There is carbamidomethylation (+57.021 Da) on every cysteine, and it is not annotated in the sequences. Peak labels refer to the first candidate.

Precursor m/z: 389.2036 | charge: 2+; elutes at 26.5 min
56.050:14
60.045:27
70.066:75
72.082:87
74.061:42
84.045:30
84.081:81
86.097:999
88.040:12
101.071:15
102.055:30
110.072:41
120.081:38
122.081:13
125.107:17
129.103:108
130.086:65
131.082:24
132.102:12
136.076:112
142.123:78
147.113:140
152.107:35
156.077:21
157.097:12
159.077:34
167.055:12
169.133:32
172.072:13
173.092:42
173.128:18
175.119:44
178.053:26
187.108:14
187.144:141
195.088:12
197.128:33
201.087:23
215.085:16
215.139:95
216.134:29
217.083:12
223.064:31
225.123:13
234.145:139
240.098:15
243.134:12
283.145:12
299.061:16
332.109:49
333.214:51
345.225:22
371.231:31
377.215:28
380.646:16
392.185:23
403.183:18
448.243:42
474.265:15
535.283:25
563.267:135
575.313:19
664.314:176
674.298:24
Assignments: 147.113 = y1, 234.145 = y2, 333.214 = y3, 448.243 = y4, 563.267 = y5, 664.314 = y6, 215.139 = b2, 129.103 = y1-H2O, 130.086 = y1-NH3, 216.134 = y2-H2O, 197.128 = b2-H2O, 187.144 = a2, 187.108 = int. VS, 217.083 = int. TD, 332.109 = int. TDD, 60.045 = imm. S, 72.082 = imm. V, 74.061 = imm. T, 84.081 = imm. K-NH3, 86.097 = imm. L/I, 88.040 = imm. D
Candidate: LTDDVSK
Confidence: very high, 99%
Also possible: none found
PTMs: none
Theoretical neutral mass: 776.3916 Da
Precursor error: +1.3 ppm
Explained intensity: 68%
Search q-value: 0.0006
Order taken from the database: none

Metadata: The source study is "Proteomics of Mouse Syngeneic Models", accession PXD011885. Biological source: Mus musculus. Sample conditions: strain: CT26; tumor type: colorectal cancer; extract: membrane-enriched fraction. The protease used was trypsin. The mass spectrometer used was Q Exactive, with HCD as the fragmentation method.